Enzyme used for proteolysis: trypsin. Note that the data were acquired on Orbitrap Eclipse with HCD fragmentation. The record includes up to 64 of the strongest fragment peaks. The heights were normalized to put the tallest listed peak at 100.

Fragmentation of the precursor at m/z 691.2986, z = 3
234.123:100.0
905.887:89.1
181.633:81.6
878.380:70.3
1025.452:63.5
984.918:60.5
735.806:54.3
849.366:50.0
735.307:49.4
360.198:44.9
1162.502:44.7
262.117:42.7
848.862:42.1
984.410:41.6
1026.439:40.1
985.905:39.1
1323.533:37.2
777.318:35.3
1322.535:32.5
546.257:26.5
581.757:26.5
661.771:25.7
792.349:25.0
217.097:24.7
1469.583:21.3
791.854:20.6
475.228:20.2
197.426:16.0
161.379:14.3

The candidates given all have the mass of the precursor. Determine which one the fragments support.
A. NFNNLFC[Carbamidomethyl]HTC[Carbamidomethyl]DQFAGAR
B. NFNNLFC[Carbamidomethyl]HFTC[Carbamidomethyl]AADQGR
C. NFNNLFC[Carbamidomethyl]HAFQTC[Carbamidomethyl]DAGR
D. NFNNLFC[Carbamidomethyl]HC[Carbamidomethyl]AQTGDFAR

B, namely NFNNLFC[Carbamidomethyl]HFTC[Carbamidomethyl]AADQGR. Matched fragment ions of the b and y series: 11 for A, 16 for B, 11 for C and 11 for D.

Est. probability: 99%
What each peak is:
234.123,a2
905.887,y15++
878.380,y8
1025.452,y9
735.806,y12++ M+1
849.366,y14++ M+1
735.307,y12++
360.198,y3
1162.502,y10
262.117,b2
848.862,y14++
1323.533,y11 M+1
777.318,y7
1322.535,y11
546.257,y5
581.757,y10++
661.771,y11++
792.349,y13++ M+1
1469.583,y12
791.854,y13++
475.228,y4